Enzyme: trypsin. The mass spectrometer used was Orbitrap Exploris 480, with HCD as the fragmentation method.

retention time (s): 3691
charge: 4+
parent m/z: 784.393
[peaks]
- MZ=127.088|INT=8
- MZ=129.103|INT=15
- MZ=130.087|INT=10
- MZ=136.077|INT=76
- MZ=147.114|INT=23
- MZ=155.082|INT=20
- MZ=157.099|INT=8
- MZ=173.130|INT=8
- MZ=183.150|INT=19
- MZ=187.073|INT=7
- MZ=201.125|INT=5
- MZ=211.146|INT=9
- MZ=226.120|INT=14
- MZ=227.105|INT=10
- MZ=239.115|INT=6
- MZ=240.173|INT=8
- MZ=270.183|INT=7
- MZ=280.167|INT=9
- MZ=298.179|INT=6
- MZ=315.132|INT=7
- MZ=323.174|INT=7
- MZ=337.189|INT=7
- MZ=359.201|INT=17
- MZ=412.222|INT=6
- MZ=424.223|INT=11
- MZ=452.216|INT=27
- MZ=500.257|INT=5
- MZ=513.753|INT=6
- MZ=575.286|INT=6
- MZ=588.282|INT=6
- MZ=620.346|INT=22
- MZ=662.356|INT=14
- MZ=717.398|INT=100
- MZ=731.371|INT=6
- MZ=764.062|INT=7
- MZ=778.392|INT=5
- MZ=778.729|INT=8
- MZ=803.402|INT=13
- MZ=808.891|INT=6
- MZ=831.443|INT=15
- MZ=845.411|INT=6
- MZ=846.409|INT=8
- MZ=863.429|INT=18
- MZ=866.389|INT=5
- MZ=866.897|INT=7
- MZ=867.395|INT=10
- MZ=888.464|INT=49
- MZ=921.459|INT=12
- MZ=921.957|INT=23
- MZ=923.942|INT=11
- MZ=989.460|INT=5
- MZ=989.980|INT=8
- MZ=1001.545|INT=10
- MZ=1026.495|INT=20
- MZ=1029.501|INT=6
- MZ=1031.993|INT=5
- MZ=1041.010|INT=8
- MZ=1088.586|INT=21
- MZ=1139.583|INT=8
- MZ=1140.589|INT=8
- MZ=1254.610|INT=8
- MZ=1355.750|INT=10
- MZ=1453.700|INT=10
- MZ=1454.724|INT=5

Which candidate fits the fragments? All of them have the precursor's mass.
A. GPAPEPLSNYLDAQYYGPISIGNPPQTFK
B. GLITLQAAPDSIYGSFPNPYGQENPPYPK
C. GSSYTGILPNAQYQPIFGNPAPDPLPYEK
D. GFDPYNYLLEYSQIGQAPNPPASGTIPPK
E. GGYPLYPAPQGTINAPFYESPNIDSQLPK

Answer A: GPAPEPLSNYLDAQYYGPISIGNPPQTFK. b and y ions matched to peaks: 19 for A, 2 for B, 1 for C, 1 for D and 1 for E.

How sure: firm
Ions assigned:
  147.114 y1
  620.346 y5
  717.398 y6
  359.201 y6 2+
  831.443 y7
  888.464 y8
  1001.545 y9
  1088.586 y10
  1355.750 y13
  155.082 b2
  226.120 b3
  323.174 b4
  452.216 b5
  662.356 b7
  863.429 b9
  1026.495 b10
  1139.583 b11
  1254.610 b12
  1453.700 b14
  129.103 y1-H2O
  130.087 y1-NH3
  989.980 y18-NH3 2+
  731.371 b8-H2O
  846.409 b9-NH3
  127.088 a2
  424.223 a5
  173.130 int LS-CO
  183.150 int PL-CO
  187.073 int DA
  201.125 int LS
  211.146 int PL
  227.105 int PE
  280.167 int PLS-H2O
  298.179 int PLS
  315.132 int DAQ
  412.222 int PLSN
  575.286 int PLSNY
  136.077 imm(Y)
  1140.589 b11 M+1